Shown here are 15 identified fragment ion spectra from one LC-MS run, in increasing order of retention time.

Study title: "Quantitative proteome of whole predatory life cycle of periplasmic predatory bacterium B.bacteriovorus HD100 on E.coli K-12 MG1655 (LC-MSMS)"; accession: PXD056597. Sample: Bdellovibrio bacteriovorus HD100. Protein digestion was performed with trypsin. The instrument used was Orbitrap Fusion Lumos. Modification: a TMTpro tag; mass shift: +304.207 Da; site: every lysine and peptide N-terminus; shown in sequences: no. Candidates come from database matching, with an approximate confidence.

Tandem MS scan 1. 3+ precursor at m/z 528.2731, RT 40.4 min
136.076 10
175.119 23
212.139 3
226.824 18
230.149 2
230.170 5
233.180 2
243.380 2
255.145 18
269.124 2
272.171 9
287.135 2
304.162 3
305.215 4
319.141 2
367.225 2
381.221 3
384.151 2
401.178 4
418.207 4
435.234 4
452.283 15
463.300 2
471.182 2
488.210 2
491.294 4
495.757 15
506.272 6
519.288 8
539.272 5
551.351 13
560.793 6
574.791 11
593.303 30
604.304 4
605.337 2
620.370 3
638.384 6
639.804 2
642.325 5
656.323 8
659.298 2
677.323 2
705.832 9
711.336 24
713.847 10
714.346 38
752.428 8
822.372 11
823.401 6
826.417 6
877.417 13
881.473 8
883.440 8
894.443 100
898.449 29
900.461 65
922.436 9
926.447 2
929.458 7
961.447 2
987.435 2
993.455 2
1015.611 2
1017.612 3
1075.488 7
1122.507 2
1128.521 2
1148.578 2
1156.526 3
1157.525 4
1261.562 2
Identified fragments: y1+ 175.119, y2+ 272.171, y3+ 435.234, y4+ 506.272, y5+ 593.303, y7+ 822.372, b1+ 491.294, b2+ 605.337, b3++ 381.221, b5++ 495.757, b6++ 539.272, b7+ 1148.578, b7++ 574.791, b8++ 656.323, y2-NH3+ 255.145, y3-NH3+ 418.207, y8-NH3+ 961.447, y9-NH3+ 1075.488, a1+ 463.300, imm(Y) 136.076, cleaved tag 305.215
Best hit: WNRNDSAYPR
Confidence: secure
Precursor error: +0.1 ppm
From protein: Uncharacterized protein (Bd1904, Q6MLV0)
Residues: 130-139
Observed mass: 1581.797 Da
Residues the ladder does not order: N4-D5

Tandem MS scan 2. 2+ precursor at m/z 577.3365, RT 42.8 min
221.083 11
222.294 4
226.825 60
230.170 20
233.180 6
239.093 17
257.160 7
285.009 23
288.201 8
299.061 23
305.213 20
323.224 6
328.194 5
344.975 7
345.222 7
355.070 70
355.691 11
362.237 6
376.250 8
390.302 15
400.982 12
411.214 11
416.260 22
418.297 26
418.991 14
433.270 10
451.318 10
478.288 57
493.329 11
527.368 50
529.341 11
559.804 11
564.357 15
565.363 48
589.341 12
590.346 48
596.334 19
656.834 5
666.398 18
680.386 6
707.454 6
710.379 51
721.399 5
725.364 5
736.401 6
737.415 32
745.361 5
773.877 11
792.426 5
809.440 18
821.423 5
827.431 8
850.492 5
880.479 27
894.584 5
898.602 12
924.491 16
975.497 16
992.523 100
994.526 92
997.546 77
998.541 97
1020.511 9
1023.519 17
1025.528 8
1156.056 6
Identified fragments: y3+ 345.222, y6+ 721.399, y7+ 792.426, b1+ 362.237, b2+ 433.270, b3+ 596.334, b4+ 710.379, b5+ 809.440, b6+ 880.479, y2-NH3+ 257.160, y3-NH3+ 328.194, cleaved tag 305.213
Best hit: GAYNVAVR
Confidence: probable
Precursor error: +0.7 ppm
From protein: FecR protein domain-containing protein (Bd1740, Q6MM97)
Residues: 104-111
Observed mass: 1152.658 Da
Residues the ladder does not order: V7-R8

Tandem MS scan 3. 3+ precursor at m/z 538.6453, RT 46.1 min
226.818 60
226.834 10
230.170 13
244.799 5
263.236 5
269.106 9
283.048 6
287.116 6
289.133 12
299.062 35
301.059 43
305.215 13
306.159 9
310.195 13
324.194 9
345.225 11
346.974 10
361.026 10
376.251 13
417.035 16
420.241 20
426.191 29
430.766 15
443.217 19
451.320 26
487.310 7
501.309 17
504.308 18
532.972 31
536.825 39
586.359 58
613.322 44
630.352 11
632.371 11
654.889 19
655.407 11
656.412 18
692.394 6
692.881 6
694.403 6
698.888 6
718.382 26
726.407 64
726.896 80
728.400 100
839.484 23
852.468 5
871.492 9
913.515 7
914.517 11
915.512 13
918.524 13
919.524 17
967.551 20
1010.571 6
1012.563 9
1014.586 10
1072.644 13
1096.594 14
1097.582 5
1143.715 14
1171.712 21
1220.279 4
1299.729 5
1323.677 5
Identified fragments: y2+ 306.159, y3+ 443.217, y5+ 613.322, y6+ 726.407, y7+ 839.484, y8+ 967.551, y9+ 1096.594, b3++ 324.194, b6++ 501.309, b7+ 1072.644, b7++ 536.825, b8+ 1171.712, b8++ 586.359, b9++ 654.889, y2-NH3+ 289.133, y3-NH3+ 426.191, b3-NH3+ 630.352, b5-NH3+ 871.492, a8+ 1143.715, p-NH3+++ 532.972, cleaved tag 305.215
Best hit: GREQILAVHMR
Confidence: secure
Precursor error: -1.0 ppm
From protein: ATP-dependent zinc metalloprotease FtsH 1 (ftsH1, Q6MLS7)
Residues: 337-347
Observed mass: 1612.914 Da
Residues the ladder does not order: G1-R2, M10-R11

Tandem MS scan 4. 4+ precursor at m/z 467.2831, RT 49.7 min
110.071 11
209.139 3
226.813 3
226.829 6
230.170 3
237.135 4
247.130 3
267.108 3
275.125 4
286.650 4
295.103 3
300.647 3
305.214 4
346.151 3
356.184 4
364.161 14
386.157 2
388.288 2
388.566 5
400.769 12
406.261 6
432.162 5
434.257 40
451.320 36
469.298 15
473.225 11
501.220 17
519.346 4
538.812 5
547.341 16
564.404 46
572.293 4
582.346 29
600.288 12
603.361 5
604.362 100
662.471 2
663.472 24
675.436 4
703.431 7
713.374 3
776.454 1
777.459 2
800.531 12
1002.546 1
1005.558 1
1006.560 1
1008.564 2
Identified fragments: y1+ 451.320, y2+ 564.404, y3+ 663.472, y4+ 800.531, y4++ 400.769, y5++ 469.298, y7++ 582.346, y7+++ 388.566, b1+ 434.257, b2+ 547.341, b3+ 604.362, b4+ 703.431, a1+ 406.261, a2+ 519.346, a4+ 675.436, int(HV-CO) 209.139, int(HV) 237.135, int(HH-CO) 247.130, int(EH) 267.108, int(HH) 275.125, int(PEH-H2O) 346.151, int(PEH) 364.161, int(PEHH) 501.220, int(PEHHV) 600.288, int(PEHHVI) 713.374, imm(H) 110.071, cleaved tag 305.214
Best hit: ELGVPEHHVIK
Confidence: secure
Precursor error: +0.7 ppm
From protein: Cys-tRNA(Pro)/Cys-tRNA(Cys) deacylase (Bd2844, Q6MJD5)
Residues: 42-52
Observed mass: 1865.103 Da
Residues the ladder does not order: P5-E6

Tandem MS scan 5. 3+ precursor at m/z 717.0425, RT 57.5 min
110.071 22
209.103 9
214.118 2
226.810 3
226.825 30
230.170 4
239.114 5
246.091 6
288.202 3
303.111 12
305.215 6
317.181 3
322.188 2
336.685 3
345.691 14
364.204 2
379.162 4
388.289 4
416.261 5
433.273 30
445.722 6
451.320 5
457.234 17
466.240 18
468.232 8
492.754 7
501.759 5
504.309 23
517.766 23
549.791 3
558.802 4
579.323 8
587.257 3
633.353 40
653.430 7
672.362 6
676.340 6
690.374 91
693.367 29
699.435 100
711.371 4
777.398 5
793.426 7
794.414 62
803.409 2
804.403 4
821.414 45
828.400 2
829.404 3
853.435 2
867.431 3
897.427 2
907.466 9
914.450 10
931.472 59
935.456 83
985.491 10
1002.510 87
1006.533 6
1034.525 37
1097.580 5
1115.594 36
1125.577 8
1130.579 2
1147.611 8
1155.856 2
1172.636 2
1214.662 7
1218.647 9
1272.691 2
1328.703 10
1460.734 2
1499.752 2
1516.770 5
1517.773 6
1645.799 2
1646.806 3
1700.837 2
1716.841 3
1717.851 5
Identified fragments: y2+ 288.202, y3+ 416.261, y4+ 579.323, y5+ 693.367, y6+ 794.414, y7+ 931.472, y7++ 466.240, y8+ 1002.510, y8++ 501.759, y9+ 1115.594, y10+ 1214.662, y11+ 1328.703, y13+ 1516.770, y14+ 1645.799, y15+ 1716.841, b1+ 433.273, b2+ 504.309, b3+ 633.353, b4+ 690.374, b5+ 821.414, b6+ 935.456, b7+ 1034.525, b8+ 1147.611, b9+ 1218.647, b13++ 867.431, y5-NH3+ 676.340, y7-NH3+ 914.450, y7-H2O++ 457.234, y8-NH3+ 985.491, y8-H2O++ 492.754, y9-H2O+ 1097.580, y9-NH3++ 549.791, y13-NH3+ 1499.752, b4-H2O+ 672.362, b5-H2O+ 803.409, b8-NH3+ 1130.579, a6+ 907.466, a7+ 1006.533, p-NH3+++ 711.371, int(AH) 209.103, int(NV) 214.118, int(HT) 239.114, int(MN) 246.091, int(GMN) 303.111, int(IAH) 322.188, int(TNY) 379.162, imm(H) 110.071, cleaved tag 305.215, y13+ 13C 1517.773, y14+ 13C 1646.806, y15+ 13C 1717.851
Best hit: QAEGMNVIAHTNYQIR
Confidence: secure
Precursor error: -0.6 ppm
From protein: Putative Flp pilus-assembly TadG-like N-terminal domain-containing protein (Bd0148, Q6MRD9)
Residues: 65-80
Observed mass: 2148.106 Da
Residues the ladder does not order: I15-R16

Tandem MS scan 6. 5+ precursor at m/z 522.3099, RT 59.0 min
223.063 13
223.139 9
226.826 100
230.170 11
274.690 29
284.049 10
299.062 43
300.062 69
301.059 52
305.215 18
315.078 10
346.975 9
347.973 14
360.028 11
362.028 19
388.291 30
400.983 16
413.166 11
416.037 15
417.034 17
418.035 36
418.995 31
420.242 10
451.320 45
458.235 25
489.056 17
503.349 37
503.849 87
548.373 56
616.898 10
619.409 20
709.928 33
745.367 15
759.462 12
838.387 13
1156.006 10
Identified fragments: y1+ 451.320, y2+ 548.373, y2++ 274.690, y3+ 619.409, b2+ 503.349, b4++ 503.849, b6++ 616.898, b8++ 709.928, b9++ 759.462, int(PEGE) 413.166, cleaved tag 305.215
Best hit: VVAKPEGEVEEAAAAPK
Confidence: secure
Precursor error: +1.2 ppm
From protein: Translation initiation factor IF-2 (infB, Q6MMS6)
Residues: 112-128
Observed mass: 2606.513 Da
Residues the ladder does not order: V1-V2, A3-K4, P5-E6, G7-E8, E10-A14

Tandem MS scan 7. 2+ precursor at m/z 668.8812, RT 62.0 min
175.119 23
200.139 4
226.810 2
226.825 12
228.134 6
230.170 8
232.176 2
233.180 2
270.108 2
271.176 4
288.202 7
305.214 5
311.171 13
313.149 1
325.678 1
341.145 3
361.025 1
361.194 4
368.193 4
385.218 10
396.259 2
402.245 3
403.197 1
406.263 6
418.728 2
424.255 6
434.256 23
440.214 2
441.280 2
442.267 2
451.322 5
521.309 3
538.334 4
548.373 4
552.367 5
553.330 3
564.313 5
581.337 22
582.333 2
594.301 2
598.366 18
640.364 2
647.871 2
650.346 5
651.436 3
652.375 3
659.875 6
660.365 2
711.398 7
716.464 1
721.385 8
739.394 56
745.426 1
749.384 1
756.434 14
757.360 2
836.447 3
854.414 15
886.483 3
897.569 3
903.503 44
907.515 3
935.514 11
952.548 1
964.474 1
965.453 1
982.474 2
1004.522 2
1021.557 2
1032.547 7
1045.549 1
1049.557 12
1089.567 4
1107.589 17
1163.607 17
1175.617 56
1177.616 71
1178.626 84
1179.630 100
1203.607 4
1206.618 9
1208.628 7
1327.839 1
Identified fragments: y1+ 175.119, y2+ 288.202, y3+ 402.245, y5+ 598.366, y7+ 756.434, y8+ 903.503, b1+ 434.256, b4+ 739.394, b5+ 836.447, b6+ 935.514, b7+ 1049.557, y2-NH3+ 271.176, y3-NH3+ 385.218, y6-NH3+ 652.375, y8-NH3+ 886.483, b3-H2O+ 650.346, b4-H2O+ 721.385, a1+ 406.263, a2+ 553.330, a3+ 640.364, a4+ 711.398, a6+ 907.515, a7+ 1021.557, p-H2O++ 659.875, p-NH3++ 660.365, int(PVN) 311.171, int(FSAP) 403.197, int(PVNL) 424.255, cleaved tag 305.214
Best hit: EFSAPVNLR
Confidence: secure
Precursor error: +0.5 ppm
From protein: Aminopeptidase N (pepN, Q6MK88)
Residues: 537-545
Observed mass: 1335.748 Da
Residues the ladder does not order: S3-A4

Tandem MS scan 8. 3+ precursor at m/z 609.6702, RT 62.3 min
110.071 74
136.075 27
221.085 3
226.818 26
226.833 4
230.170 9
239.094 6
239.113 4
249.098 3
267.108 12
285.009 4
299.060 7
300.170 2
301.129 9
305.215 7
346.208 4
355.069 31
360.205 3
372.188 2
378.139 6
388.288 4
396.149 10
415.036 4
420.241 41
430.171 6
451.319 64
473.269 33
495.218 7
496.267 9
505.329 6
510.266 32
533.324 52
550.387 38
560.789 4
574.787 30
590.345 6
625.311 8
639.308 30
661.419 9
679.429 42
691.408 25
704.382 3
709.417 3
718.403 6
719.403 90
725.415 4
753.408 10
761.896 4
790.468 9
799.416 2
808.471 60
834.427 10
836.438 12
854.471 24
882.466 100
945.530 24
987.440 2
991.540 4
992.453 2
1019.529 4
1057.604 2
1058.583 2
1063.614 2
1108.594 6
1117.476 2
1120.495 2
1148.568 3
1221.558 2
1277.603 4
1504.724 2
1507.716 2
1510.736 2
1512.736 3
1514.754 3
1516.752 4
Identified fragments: y1+ 451.319, y2+ 550.387, y3+ 679.429, y4+ 808.471, y5+ 945.530, y5++ 473.269, y6+ 1108.594, y8++ 704.382, b1+ 420.241, b2+ 533.324, b3+ 719.403, b4+ 882.466, b5+ 1019.529, b5++ 510.266, b6+ 1148.568, b6++ 574.787, b7+ 1277.603, b7++ 639.308, y3-H2O+ 661.419, y4-H2O+ 790.468, a2+ 505.329, a3+ 691.408, a4+ 854.471, int(HE-CO) 239.113, int(HE-H2O) 249.098, int(HE) 267.108, int(LW) 300.170, int(YH) 301.129, int(HEE-H2O) 378.139, int(HEE) 396.149, int(YHE) 430.171, int(HEEV) 495.218, imm(H) 110.071, imm(Y) 136.075, cleaved tag 305.215
Best hit: DLWYHEEVK
Confidence: secure
Precursor error: +1.5 ppm
From protein: Acetyl-coenzyme A synthetase (acsA, Q6MNF1)
Residues: 231-239
Observed mass: 1825.989 Da
Residues the ladder does not order: none

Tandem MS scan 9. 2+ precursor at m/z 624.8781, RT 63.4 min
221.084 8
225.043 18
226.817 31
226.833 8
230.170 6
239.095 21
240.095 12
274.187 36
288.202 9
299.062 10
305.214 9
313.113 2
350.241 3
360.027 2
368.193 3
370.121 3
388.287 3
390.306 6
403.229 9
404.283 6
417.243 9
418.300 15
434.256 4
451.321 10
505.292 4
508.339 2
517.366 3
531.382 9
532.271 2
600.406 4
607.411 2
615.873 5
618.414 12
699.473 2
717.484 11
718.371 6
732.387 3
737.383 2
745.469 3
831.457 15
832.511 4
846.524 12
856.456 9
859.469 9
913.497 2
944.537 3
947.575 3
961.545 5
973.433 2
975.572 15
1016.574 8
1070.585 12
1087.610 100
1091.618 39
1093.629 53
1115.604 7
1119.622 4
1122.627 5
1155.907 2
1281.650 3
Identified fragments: y2+ 288.202, y3+ 417.243, y4+ 532.271, y6+ 732.387, b1+ 404.283, b2+ 517.366, b3+ 618.414, b4+ 717.484, b5+ 832.511, b6+ 961.545, b3-H2O+ 600.406, b4-H2O+ 699.473, p-H2O++ 615.873, cleaved tag 305.214
Best hit: VITVDEIR
Confidence: probable
Precursor error: +0.5 ppm
From protein: Agmatinase (speB, Q6MHV0)
Residues: 210-217
Observed mass: 1247.742 Da
Residues the ladder does not order: I7-R8

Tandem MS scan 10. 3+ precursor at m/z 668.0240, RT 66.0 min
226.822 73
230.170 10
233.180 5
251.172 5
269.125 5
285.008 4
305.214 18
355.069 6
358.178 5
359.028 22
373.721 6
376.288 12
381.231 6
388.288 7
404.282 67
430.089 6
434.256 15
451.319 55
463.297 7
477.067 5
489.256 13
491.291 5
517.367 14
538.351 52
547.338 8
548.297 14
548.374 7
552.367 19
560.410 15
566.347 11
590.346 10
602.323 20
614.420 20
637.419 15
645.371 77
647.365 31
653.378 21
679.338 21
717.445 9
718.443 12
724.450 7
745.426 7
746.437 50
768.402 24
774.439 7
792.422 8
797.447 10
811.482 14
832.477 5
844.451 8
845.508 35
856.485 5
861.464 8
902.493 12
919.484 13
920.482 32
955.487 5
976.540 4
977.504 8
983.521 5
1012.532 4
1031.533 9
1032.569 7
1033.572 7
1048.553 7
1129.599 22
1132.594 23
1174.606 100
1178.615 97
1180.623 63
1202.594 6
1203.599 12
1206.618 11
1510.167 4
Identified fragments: y1+ 451.319, y2+ 552.367, y5+ 797.447, b2+ 548.297, b3+ 679.338, b4+ 792.422, b5+ 920.482, b6+ 977.504, cleaved tag 305.214
Best hit: NEMLQGVEGGMTK
Confidence: probable
Precursor error: -0.9 ppm
From protein: Aconitate hydratase (acnA, Q6MIH9)
Residues: 731-743
Observed mass: 2001.050 Da
Residues the ladder does not order: N1-E2, V7-E8, G9-M11

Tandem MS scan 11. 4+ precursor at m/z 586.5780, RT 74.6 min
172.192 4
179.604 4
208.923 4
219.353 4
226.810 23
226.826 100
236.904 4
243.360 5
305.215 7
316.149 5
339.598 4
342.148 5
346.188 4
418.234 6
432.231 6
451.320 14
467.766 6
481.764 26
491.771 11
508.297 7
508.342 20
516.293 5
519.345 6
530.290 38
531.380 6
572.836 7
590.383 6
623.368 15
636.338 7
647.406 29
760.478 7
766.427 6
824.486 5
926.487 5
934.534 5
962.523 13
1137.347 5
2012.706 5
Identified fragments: y1+ 451.320, y2+ 508.342, y3+ 623.368, b2+ 519.345, b3+ 590.383, b4+ 647.406, int(SID) 316.149, cleaved tag 305.215
Best hit: TLAGLESADSGTISIDGK
Confidence: probable
Precursor error: +0.1 ppm
From protein: ABC-type maltose transport, ATP binding protein (malK, Q6MNM2)
Residues: 48-65
Observed mass: 2342.283 Da
Residues the ladder does not order: T1-L2, L5-I15

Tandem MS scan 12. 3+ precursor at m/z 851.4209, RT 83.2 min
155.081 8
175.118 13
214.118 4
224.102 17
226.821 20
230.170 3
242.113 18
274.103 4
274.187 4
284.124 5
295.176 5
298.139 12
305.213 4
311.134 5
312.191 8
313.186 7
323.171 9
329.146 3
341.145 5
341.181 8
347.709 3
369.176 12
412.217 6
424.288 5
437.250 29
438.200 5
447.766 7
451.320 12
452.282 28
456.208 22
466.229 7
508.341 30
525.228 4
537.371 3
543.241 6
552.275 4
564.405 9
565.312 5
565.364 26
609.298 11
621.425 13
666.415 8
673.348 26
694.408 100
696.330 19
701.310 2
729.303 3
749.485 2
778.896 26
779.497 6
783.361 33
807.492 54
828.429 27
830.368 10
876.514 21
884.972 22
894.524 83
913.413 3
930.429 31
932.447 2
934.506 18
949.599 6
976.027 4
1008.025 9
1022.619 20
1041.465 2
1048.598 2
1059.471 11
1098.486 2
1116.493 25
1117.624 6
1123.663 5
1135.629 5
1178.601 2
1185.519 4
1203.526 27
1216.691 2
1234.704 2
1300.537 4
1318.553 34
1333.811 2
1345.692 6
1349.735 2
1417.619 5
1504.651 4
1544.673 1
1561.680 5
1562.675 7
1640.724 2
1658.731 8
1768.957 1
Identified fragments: y1+ 175.118, y2+ 274.187, y3+ 437.250, y4+ 552.275, y5+ 609.298, y6+ 696.330, y7+ 783.361, y8+ 930.429, y9+ 1059.471, y10+ 1116.493, y11+ 1203.526, y12+ 1318.553, y13+ 1417.619, y14+ 1504.651, y15+ 1561.680, y16+ 1658.731, b1+ 452.282, b2+ 565.364, b3+ 694.408, b4+ 807.492, b5+ 894.524, b7+ 1048.598, b8+ 1135.629, b9+ 1234.704, b10+ 1349.735, y9-H2O+ 1041.465, y10-H2O+ 1098.486, y11-H2O+ 1185.519, y12-H2O+ 1300.537, y16-H2O+ 1640.724, b5-H2O+ 876.514, b8-H2O+ 1117.624, b9-H2O+ 1216.691, a1+ 424.288, a2+ 537.371, a3+ 666.415, a4+ 779.497, int(PG) 155.081, int(SPG-H2O) 224.102, int(SPG) 242.113, int(SGE) 274.103, int(SPGS) 329.146, int(PGSV) 341.181, int(PGSVD) 456.208, int(PGSVDS) 543.241, cleaved tag 305.213, y15+ 13C 1562.675
Best hit: FLEISPGSVDSGEFSSGDYVR
Confidence: secure
Precursor error: +0.2 ppm
From protein: ABC-type organic solvent resistance transport system substrate-bindin protein (Bd3803, Q6MGW6)
Residues: 114-134
Observed mass: 2551.241 Da
Residues the ladder does not order: none

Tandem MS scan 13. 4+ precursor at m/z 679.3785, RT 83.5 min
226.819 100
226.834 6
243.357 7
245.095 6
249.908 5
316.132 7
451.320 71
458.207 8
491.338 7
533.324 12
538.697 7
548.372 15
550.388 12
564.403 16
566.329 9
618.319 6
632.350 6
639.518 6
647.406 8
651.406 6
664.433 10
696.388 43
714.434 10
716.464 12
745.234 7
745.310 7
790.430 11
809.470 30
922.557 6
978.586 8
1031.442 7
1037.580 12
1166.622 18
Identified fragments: y1+ 451.320, y2+ 550.388, y3+ 664.433, y7+ 978.586, b2+ 533.324, b3+ 696.388, b4+ 809.470, b5+ 922.557, b6+ 1037.580, b7+ 1166.622, y3-NH3+ 647.406, int(PM(+15.99)) 245.095, int(PM(+15.99)A) 316.132, int(PM(+15.99)AAA) 458.207
Best hit: EVYLIDEPM(+15.99)AAAIGSGLNVK
Confidence: secure
Precursor error: -0.3 ppm
From protein: Cell shape-determining protein MreB (mreB, Q6MMA0)
Residues: 138-157
Observed mass: 2713.485 Da
Residues the ladder does not order: E1-V2, P8-I13, G14-L17

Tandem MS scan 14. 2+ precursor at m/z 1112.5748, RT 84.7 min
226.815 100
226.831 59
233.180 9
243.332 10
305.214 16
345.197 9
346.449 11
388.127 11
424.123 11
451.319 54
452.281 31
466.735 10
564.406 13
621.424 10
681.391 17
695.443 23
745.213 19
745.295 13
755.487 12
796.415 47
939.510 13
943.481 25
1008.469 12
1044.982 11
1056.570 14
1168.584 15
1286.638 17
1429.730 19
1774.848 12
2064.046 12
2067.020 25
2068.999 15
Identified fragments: y1+ 451.319, y2+ 564.406, y3+ 695.443, y5+ 939.510, y7+ 1168.584, b1+ 452.281, b4+ 681.391, b5+ 796.415, b6+ 943.481, b7+ 1056.570, cleaved tag 305.214
Best hit: FGTADFINDEDMLK
Confidence: secure
Precursor error: -1.3 ppm
From protein: Tyrosine--tRNA ligase (tyrS, Q6MNQ2)
Residues: 13-26
Observed mass: 2223.135 Da
Residues the ladder does not order: G2-A4, N8-D9, E10-D11

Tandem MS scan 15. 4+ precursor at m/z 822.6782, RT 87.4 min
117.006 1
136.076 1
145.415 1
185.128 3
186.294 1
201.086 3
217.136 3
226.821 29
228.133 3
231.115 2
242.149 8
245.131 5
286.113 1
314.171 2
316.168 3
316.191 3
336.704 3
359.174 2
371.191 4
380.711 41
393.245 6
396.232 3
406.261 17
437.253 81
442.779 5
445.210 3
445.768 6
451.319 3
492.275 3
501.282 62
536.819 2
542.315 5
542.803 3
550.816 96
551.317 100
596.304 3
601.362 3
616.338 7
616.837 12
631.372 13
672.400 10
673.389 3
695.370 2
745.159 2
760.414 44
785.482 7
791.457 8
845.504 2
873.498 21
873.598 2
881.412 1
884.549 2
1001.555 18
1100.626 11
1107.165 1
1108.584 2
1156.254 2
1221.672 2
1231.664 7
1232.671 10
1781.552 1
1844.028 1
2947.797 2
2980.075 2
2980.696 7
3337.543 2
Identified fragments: y1+ 451.319, y4+ 791.457, y4++ 396.232, y7+ 1108.584, y8+ 1221.672, b4+ 601.362, b5+ 672.400, b6+ 785.482, b7+ 884.549, imm(Y) 136.076
Best hit: GPAAALVQAAYYDDVDAALTTDPNEK
Confidence: probable
Precursor error: -0.5 ppm
From protein: PLD phosphodiesterase domain-containing protein (Bd3603, Q6MHE6)
Residues: 405-430
Observed mass: 3286.684 Da
Residues the ladder does not order: G1-A4, Q8-A18, T20-D22, P23-E25